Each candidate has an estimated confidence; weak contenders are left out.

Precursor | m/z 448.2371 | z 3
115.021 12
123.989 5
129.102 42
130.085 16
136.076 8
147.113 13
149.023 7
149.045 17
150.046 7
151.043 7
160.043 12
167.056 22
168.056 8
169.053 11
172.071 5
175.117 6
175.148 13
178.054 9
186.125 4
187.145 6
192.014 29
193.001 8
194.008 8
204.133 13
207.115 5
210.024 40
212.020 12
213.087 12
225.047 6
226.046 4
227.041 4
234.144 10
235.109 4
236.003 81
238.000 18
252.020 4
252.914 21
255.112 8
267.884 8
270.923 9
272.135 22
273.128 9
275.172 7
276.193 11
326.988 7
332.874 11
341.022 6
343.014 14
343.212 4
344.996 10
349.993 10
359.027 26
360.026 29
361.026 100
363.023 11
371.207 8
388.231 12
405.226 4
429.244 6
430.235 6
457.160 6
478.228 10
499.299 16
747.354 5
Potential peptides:
1) RDVKPDEDLAGK - 0.90
PTMs: none
Error: +0.5 ppm
Bond coverage: 8 of 11
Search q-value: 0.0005
From protein: SRC kinase signaling inhibitor 1 (Srcin1, Q9QWI6)
Residues: 440-451
Organism: Mus musculus
Neutral mass: 1341.689 Da
Order not fixed by the main ion series: R1-D2, D6-D8
What each peak is: 147.113 y1 | 204.133 y2 | 275.172 y3 | 747.354 y7 | 272.135 b2 | 371.207 b3 | 499.299 b4 | 478.228 b8^2 | 129.102 y1-H2O | 130.085 y1-NH3 | 186.125 y2-H2O | 255.112 b2-NH3 | 343.212 a3

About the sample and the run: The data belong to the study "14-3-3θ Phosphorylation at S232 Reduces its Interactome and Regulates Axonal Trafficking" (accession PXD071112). Sample source (organism): Mus musculus. Sample conditions: material: cerebral cortex; genotype: 14-3-3θ S232A knock-in; sex: male; time: 3 months of age; extract: anti-14-3-3θ immunoprecipitation. Digestion: trypsin. Mass spectrometer LTQ Orbitrap Velos, fragmentation HCD.